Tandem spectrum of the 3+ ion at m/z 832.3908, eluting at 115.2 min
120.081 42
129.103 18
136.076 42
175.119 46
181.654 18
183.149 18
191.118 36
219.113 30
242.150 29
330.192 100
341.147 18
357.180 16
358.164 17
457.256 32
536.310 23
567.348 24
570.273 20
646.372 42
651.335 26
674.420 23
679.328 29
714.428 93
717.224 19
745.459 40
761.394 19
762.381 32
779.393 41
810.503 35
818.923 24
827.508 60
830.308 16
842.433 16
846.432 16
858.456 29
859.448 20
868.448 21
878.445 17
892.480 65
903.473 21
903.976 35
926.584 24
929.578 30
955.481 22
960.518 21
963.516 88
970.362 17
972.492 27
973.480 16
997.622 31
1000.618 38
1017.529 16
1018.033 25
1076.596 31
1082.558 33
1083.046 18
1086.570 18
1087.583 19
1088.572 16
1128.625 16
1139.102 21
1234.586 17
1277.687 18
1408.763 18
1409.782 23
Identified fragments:
y4: 536.310
y5: 651.335
y6: 779.393
y7: 892.480
y8: 963.516
y9: 1076.596
y11: 1277.687
b6: 717.224
b7: 830.308
y1-H2O: 129.103
b9-H2O: 970.362
int(LQD): 357.180
imm F: 120.081
imm Y: 136.076
Top candidate: SDYM[+15.9949]GM[+15.9949]LGTVMNSLALQDFLEK
Reliability: 90%
Modifications: oxidation on M4 and oxidation on M6
Molecular formula: C107H171N25O37S3
Mass error: +3.0 ppm
Share of listed intensity explained: 25%
Backbone bonds with an ion: 9 of 21
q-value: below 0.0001
Protein match: Uridylate kinase (pyrH, P9WHK5)
Position in protein: 96-117
Organism: Mycobacterium tuberculosis
Observed mass: 2494.151 Da
Residues whose order the peaks leave open: S1-M6, G8-M11, N12-S13, F19-K22
Likely also present: AGLPTSAEDKGAQATVAALATALTLR, 3+, precursor 833.13. Ions: y1 175.119, b3 242.150, y6 674.420, y7 745.459, y9 929.578, y10 1000.618

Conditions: The sample was prepared from Mycobacterium tuberculosis H37Rv. Proteins were cut into peptides with trypsin. The peptides were measured on Orbitrap Eclipse.